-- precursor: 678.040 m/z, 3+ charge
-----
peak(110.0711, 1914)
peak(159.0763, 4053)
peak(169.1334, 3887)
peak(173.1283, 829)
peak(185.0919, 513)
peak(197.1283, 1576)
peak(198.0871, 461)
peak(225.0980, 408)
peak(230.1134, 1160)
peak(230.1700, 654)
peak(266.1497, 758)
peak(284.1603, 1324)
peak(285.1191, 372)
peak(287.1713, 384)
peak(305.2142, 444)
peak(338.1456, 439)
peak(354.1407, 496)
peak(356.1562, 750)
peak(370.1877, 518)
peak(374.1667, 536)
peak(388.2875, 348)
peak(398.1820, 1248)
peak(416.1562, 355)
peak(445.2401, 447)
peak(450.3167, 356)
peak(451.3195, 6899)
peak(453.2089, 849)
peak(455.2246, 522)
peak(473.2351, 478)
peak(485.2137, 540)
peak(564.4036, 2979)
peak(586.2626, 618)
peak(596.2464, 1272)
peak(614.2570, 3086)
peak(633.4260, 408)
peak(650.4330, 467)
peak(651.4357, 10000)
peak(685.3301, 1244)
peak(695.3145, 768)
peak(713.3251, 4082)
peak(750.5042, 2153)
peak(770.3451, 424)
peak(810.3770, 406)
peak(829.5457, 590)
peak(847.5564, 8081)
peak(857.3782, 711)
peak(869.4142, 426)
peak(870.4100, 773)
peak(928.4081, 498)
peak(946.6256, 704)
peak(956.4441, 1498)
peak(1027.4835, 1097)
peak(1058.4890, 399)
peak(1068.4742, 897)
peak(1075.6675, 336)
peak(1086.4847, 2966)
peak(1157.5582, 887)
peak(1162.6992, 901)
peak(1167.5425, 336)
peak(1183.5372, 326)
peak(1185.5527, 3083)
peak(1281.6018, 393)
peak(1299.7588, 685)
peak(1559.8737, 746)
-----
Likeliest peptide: SAASGVPYHSEVPVSLK[TMTpro]
Assignment confidence: high, 99%
Modified residues: a TMTpro tag on K17
Molecular formula: C85[13C]7H147N21[15N]2O28
Calculated monoisotopic mass: 2031.0961 Da
Share of listed intensity explained: 82%
Protein's organism: Rattus norvegicus
Order not shown by the fragments: S1-A2, S4-G5, P7-Y8
Matched peaks: y1 451.32, y2 564.40, y3 651.44, y4 750.50, y5 847.56, y6 946.63, y7 1075.67, y8 1162.70, y9 1299.76, y11 1559.87, b2 159.08, b3 230.11, b5 374.17, b6 473.24, b9 870.41, b11 1086.48, b12 1185.55, y3-H2O 633.43, y5-H2O 829.55, b5-H2O 356.16, b6-H2O 455.22, b11-H2O 1068.47, b12-H2O 1167.54, a6 445.24, a11 1058.49, a12 1157.56, int VP-CO 169.13, int VP 197.13, int HS 225.10, int PVS-H2O 266.15, int PVS 284.16, int HSE 354.14, int PYH 398.18, int HSEV 453.21, int PYHS 485.21, int PYHSE 614.26, int PYHSEV 713.33, imm H 110.07, cleaved tag 305.21

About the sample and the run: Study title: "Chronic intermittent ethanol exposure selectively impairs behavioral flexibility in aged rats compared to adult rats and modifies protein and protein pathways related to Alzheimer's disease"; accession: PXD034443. The sample was sourced from Rattus norvegicus. Sample conditions: material: hippocampus; time: young adult (8 weeks old at start); tmt mix: ethanol gavage and water gavage rats; fraction: 20. Digested with trypsin. Analysis was carried out on Q Exactive HF.